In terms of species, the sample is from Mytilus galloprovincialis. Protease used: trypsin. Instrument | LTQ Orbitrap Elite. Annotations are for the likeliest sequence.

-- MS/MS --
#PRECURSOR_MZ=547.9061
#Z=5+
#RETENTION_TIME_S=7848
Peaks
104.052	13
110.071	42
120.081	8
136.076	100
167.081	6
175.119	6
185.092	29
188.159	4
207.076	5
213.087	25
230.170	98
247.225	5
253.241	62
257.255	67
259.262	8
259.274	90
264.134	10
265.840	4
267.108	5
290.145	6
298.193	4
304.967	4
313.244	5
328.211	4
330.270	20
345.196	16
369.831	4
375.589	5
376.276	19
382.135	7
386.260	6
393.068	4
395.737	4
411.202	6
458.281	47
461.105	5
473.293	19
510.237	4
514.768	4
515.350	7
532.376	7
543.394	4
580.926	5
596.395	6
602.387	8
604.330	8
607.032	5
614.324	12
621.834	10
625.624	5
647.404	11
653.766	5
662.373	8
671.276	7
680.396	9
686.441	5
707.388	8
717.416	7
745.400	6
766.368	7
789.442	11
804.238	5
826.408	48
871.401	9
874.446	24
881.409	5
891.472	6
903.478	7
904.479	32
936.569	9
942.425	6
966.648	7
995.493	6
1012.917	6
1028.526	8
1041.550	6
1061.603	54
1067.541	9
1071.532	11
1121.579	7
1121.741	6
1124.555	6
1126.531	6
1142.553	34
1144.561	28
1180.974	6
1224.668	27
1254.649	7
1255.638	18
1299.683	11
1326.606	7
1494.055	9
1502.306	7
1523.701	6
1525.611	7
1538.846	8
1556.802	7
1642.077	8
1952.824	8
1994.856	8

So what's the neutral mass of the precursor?
2734.494 Da, found by subtracting 1.00728 from the m/z and multiplying the difference by 5.

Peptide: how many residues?
Residues: 17.

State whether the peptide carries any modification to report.
Modified: yes (a TMT 6/10/11-plex tag on the N-terminus, a TMT 6/10/11-plex tag on K4 and a TMT 6/10/11-plex tag on K17).

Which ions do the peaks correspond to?
y1 +K[+229.1629] at 376.276, y2 +R at 532.376, y3 +D at 647.404, y5 +ED at 891.472, y6 +H at 1028.526, y6²⁺ at 514.768, y8²⁺ +TL at 621.834, y9 +G at 1299.683, b1 +[+229.1629]-D at 345.196, b2 +L at 458.281, b5 +MK[+229.1629]D at 1061.603, b6 +Y at 1224.668, b7²⁺ +V at 662.373, y2-NH3 at 515.350, y4-NH3 at 745.400, y5-NH3 at 874.446, b6-NH3²⁺ at 604.330, b10-NH3²⁺ at 789.442, int. HED at 382.135, int. LMK[+229.1629] at 602.387, int. LMK[+229.1629]D at 717.416, immonium M at 104.052, immonium H at 110.071, immonium Y at 136.076, cleaved tag at 230.170

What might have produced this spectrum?
1. [+229.1629]-DLMK[+229.1629]DYVIGTLHEDDRK[+229.1629], probability 99%

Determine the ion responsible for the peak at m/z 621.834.
m/z 621.834 = y8²⁺; the last 8 residues (TLHEDDRK), charge 2+.

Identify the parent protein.
Cytochrome b5 (MGAL_10B048882, A0A8B6BJ68), residues 67 to 83.

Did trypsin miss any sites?
The peptide has 2, after K4 and R16.

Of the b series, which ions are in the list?
b1, b2, b5, b6 and b7.